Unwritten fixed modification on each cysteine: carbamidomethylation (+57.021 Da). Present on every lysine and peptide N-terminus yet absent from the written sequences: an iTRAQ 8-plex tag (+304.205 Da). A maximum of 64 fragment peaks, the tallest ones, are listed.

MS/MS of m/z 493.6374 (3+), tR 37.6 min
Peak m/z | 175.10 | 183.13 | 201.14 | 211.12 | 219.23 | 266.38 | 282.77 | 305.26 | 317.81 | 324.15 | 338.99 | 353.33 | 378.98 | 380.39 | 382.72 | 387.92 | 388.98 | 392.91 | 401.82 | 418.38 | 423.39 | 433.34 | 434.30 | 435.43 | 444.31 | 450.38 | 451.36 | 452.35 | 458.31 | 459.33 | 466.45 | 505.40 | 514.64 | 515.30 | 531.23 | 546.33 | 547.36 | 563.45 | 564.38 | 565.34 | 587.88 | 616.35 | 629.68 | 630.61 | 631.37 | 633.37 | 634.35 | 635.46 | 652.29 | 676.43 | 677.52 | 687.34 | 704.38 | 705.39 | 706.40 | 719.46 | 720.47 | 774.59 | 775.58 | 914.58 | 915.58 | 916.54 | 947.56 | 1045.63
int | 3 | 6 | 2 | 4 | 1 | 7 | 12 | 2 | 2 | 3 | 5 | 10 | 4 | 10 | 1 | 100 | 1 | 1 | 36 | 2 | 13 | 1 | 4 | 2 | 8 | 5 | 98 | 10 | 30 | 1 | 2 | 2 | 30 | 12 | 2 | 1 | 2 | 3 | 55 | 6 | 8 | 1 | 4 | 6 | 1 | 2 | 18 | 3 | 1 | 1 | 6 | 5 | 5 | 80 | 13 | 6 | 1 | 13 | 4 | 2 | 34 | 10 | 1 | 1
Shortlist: {"EAEAPILK": "99%"}
Mods: only the fixed ones
Theoretical neutral mass: 1477.8966 Da
Error: -4.2 ppm
Bond coverage: 6 of 7
From protein: Apoptotic chromatin condensation inducer in the nucleus (Acin1, E9PST5)
Position in protein: 295-302
Neutral mass: 1477.890 Da
Peak assignments:
  451.36 y(1)
  564.38 y(2)
  282.77 y(2)++
  677.52 y(3)
  774.59 y(4)
  387.92 y(4)++
  423.39 y(5)++
  434.30 b(1)
  634.35 b(3)
  705.39 b(4)
  353.33 b(4)++
  401.82 b(5)++
  915.58 b(6)
  458.31 b(6)++
  515.30 b(7)++
  547.36 y(2)-NH3
  687.34 b(4)-H2O
  435.43 b(1) iso1
  452.35 y(1) iso1
  565.34 y(2) iso1
  635.46 b(3) iso1
  706.40 b(4) iso1
  775.58 y(4) iso1
  916.54 b(6) iso1

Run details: Sample origin: Rattus rattus. Conditions of this sample: material: INS-1E insulinoma cells; strain: INS-1E. Cleavage enzyme: trypsin. For these measurements the instrument was LTQ Orbitrap Velos and fragmentation was done by CID. Fragment tolerance: 0.5 m/z.